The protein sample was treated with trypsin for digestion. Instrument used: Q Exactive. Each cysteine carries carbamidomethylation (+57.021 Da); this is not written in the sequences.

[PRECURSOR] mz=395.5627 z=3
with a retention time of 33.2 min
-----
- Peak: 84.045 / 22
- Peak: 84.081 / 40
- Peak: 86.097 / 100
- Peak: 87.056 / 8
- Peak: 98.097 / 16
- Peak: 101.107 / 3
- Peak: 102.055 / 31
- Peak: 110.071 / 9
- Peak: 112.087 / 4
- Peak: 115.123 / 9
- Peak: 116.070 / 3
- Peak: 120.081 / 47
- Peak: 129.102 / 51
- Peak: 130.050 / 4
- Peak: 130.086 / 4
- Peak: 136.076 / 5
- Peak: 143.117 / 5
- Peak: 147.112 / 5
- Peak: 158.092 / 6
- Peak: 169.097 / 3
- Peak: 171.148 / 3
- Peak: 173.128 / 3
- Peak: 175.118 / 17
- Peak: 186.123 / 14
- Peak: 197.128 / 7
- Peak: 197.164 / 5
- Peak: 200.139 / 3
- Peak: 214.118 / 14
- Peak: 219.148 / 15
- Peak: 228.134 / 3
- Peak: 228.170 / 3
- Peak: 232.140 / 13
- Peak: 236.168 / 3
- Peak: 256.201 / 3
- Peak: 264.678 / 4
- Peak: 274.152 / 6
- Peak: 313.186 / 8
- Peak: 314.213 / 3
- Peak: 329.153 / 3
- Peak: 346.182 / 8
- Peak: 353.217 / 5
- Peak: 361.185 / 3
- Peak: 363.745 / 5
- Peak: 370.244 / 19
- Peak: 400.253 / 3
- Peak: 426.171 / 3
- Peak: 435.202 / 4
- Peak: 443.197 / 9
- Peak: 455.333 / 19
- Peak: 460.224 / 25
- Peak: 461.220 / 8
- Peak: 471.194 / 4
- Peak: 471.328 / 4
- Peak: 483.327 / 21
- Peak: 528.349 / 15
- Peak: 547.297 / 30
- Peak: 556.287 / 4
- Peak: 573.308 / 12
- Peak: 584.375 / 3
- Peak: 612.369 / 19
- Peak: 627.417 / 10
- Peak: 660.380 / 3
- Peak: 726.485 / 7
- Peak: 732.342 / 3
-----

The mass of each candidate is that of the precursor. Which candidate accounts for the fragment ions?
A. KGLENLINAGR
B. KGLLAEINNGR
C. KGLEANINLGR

Best fit: B
Looking at matched b and y ions, we get 3 for A, 8 for B and 3 for C.

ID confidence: 95%
Identified fragments: {"y(1)": 175.118, "y(2)": 232.140, "y(3)": 346.182, "y(4)": 460.224, "y(5)": 573.308, "b(2)": 186.123, "b(5)": 483.327, "b(6)": 612.369, "y(1)-NH3": 158.092, "y(3)-NH3": 329.153, "y(4)-NH3": 443.197, "y(5)-NH3": 556.287, "b(2)-NH3": 169.097, "a(1)": 101.107, "a(5)": 455.333, "a(6)": 584.375, "immonium E-H2O": 84.045, "immonium K-NH3": 84.081, "immonium L/I": 86.097, "immonium N": 87.056, "immonium E": 102.055, "immonium R-NH3": 112.087}